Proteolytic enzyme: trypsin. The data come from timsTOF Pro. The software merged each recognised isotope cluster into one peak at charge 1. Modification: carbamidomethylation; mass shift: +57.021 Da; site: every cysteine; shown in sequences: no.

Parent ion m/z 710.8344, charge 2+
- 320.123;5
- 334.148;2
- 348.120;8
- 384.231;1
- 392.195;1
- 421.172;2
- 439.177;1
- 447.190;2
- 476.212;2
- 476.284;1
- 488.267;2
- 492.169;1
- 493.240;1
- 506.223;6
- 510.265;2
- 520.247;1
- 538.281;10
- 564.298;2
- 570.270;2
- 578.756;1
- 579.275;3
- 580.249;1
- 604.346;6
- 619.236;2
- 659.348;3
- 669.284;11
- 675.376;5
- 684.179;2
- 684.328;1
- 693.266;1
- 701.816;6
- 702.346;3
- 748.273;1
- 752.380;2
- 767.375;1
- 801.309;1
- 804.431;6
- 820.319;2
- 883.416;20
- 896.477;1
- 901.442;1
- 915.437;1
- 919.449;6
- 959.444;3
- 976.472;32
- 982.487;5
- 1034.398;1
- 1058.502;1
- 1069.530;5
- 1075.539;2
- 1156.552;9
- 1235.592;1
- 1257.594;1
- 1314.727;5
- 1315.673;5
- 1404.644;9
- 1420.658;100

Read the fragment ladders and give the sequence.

In neutral form, the 2+ precursor at m/z 710.8344 has a mass of 1419.654 Da.

y series from the C-terminal end, starting value H2O + H+ (19.018):
y 506.223: +487.205 = an unread stretch
y 669.284: +163.061 = Y
y 883.416: +214.132 = a gap consistent with L/I + T
y 982.487: +99.071 = V
y 1069.530: +87.043 = S
y 1156.552: +87.022 = S
y 1257.594: +101.042 = T
Subtracting the last y ion from MH+: 163.07 = Y

b-ion series, N-terminus onward, starting at 1.007 (a proton):
b 439.177: +438.170 = an unread stretch
b 752.380: +313.203 = an unread stretch
b 915.437: +163.057 = Y
Taking water and the last b ion from MH+ leaves 487.21 = an unread stretch

Combined: YTSSV[214.132]Y[487.205]. These steps give only the mass of each gap.

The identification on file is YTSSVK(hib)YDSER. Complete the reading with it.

K(hib) weighs 214.132, for the gap of 214.132.
DSER weighs 487.203, for the gap of 487.205.
The whole peptide comes to 1419.652 Da, against 1419.654 measured.

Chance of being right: 90%
Peak annotations: 421.172 [b4-H2O] | 439.177 [b4] | 506.223 [y4] | 520.247 [b5-H2O] | 570.270 [y9-NH3++] | 669.284 [y5] | 701.816 [precursor-H2O++] | 752.380 [b6] | 883.416 [y6] | 915.437 [b7] | 982.487 [y7] | 1069.530 [y8] | 1156.552 [y9] | 1257.594 [y10] | 1420.658 [precursor]